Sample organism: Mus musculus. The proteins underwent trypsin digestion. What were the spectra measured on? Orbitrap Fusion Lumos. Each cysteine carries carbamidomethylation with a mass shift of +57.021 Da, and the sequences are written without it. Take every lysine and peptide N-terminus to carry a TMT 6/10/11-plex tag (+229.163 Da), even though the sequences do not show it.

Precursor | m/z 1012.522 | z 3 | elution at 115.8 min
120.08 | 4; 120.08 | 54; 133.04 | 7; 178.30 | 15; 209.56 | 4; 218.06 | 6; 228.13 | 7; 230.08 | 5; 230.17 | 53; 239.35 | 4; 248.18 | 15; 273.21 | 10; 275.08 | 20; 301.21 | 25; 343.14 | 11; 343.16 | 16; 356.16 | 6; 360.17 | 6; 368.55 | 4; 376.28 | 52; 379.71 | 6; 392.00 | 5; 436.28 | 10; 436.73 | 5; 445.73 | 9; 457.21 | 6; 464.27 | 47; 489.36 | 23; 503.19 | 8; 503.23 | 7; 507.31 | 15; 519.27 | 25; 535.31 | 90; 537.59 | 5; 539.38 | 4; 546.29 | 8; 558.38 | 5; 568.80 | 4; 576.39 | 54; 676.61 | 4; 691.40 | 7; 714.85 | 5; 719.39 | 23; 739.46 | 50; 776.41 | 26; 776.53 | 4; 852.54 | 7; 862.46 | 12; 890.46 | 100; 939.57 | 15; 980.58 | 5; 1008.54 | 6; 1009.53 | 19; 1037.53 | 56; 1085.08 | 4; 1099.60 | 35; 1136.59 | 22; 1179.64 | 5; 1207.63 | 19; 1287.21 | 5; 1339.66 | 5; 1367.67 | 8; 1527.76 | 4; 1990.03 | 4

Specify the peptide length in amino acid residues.
24 residues long.

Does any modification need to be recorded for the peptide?
None.

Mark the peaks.
y1 +K (376.28); y2 +L (489.36); y3 +S (576.39); y4 +Y (739.46); y5 +I (852.54); y6 +S (939.57); y7 +C (1099.60); b1 +A (301.21); b2 +Y (464.27); b3 +A (535.31); b5 +PS (719.39); b6 +G (776.41); b7 +N (890.46); b8 +F (1037.53); b9 +V (1136.59); b10 +A (1207.63); b11 +C (1367.67); y3-H2O (558.38); a1 (273.21); a2 (436.28); a3 (507.31); a5 (691.40); a7 (862.46); a8 (1009.53); a10 (1179.64); a11 (1339.66); int(CG) (218.06); int(NI) (228.13); int(DN) (230.08); int(CGG) (275.08); int(LDN) (343.16); int(PSGN) (356.16); int(DNIC) (503.19); int(PSGNF) (503.23); immonium F (120.08); immonium C(cam) (133.04); whole tag (230.17)

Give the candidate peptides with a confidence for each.
AYAPSGNFVACGGLDNICSIYSLK - secure, 99%

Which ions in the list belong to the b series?
b1, b2, b3, b5, b6, b7, b8, b9, b10 and b11.

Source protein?
Guanine nucleotide-binding protein G(I)/G(S)/G(T) subunit beta-2 (Gnb2, P62880), residues 104 to 127.